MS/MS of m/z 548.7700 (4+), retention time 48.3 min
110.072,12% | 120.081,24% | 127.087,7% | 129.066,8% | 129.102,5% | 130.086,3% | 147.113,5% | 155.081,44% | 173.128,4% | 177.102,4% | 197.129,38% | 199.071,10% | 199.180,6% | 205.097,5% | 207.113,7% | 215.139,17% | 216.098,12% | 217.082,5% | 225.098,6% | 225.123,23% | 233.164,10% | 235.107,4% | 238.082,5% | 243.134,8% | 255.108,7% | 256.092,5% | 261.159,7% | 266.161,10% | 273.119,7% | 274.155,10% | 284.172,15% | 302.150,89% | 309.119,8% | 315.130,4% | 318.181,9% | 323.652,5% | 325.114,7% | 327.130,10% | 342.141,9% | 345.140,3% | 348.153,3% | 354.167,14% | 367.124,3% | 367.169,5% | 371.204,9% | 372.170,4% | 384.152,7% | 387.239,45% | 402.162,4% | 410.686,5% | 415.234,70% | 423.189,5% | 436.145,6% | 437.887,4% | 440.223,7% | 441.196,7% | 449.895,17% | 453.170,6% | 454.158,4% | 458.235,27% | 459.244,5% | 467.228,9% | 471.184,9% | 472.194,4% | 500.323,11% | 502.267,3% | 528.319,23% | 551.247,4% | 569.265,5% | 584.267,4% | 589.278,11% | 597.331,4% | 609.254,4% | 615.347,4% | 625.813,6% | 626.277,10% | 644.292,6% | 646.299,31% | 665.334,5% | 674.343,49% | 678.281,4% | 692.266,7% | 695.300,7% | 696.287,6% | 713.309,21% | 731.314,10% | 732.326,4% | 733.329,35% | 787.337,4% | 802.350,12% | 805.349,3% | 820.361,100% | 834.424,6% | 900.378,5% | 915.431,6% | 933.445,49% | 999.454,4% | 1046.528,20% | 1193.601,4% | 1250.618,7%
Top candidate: EIESQGSIPGFLISSGMSSHK picked at isotope +1
Estimated probability: 90%
Lower-ranked matches: none
Monoisotopic mass: 2190.0627 Da | Share of listed intensity explained: 76% | Organism: Homo sapiens | Residues the ladder does not order: E1-I2, E3-G6
Peak identities: Imm-H at 110.07, Imm-F at 120.08, internal-PG-28 at 127.09, y_1-18 at 129.10, y_1-17 at 130.09, y_1 at 147.11, internal-PG at 155.08, y_3-18^2+ at 177.10, internal-ES-18 at 199.07, internal-GF at 205.10, a_2 at 215.14, internal-SQ at 216.10, internal-ES at 217.08, internal-SH at 225.10, b_2-18 at 225.12, internal-FL-28 at 233.16, b_2 at 243.13, internal-SQG-18 at 255.11, internal-FL at 261.16, y_2-18 at 266.16, internal-SQG at 273.12, y_2 at 284.17, internal-PGF at 302.15, internal-GFL at 318.18, y_6^2+ at 323.65, internal-ESQ-18 at 327.13, internal-ESQ at 345.14, b_3-18 at 354.17, y_7^2+ at 367.17, y_3 at 371.20, internal-ESQG at 402.16, y_8^2+ at 410.69, internal-IPGF at 415.23, y_4-18 at 440.22, b_4-18 at 441.20, y_13^3+ at 449.90, y_4 at 458.24, y_9^2+ at 467.23, internal-PGFLI at 528.32, y_5 at 589.28, internal-PGFLIS at 615.35, y_12^2+ at 625.81, b_6-18 at 626.28, b_6 at 644.29, y_6 at 646.30, y_13-18^2+ at 665.33, y_13^2+ at 674.34, b_7-18 at 713.31, b_7 at 731.31, y_7 at 733.33, y_8-18 at 802.35, y_8 at 820.36, y_9-18 at 915.43, y_9 at 933.45, y_10 at 1046.53, y_11 at 1193.60, y_12 at 1250.62

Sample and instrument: The analysed material came from Homo sapiens. Digestion protease: trypsin. The spectra were recorded with HCD fragmentation.